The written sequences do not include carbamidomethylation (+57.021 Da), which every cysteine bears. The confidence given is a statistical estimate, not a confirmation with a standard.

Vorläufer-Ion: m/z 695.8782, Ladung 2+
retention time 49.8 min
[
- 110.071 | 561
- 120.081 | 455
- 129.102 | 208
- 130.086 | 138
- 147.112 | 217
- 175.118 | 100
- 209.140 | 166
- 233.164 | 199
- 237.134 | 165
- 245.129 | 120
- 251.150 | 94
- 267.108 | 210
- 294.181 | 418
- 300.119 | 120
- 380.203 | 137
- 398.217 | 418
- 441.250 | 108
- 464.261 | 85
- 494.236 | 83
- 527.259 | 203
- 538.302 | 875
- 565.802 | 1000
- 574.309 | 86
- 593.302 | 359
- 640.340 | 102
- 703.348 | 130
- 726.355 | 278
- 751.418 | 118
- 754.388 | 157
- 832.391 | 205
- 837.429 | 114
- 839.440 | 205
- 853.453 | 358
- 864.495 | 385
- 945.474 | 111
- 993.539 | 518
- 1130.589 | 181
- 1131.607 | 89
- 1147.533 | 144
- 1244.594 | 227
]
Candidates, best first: {"FLHELNVPFFK": "99%"}
Modifications: none; Intensity explained: 74%; Bonds covered: 9 of 10; Protein's organism: Homo sapiens; Order taken from the database: F1-L2
Annotated peaks:
565.802,y9^2
538.302,y4
110.071,H immonium
993.539,y8
120.081,F immonium
294.181,y2
398.217,b3
864.495,y7
853.453,b7
147.112,y1
267.108,internal-HE
129.102,y1-H2O
527.259,b4
233.164,a2
1130.589,y9
754.388,b6
130.086,y1-NH3
380.203,b3-H2O
245.129,internal-PF
751.418,y6
441.250,y3
640.340,b5
251.150,internal-LH
494.236,internal-HELN

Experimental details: Sample organism: Homo sapiens. The method of fragmentation was HCD.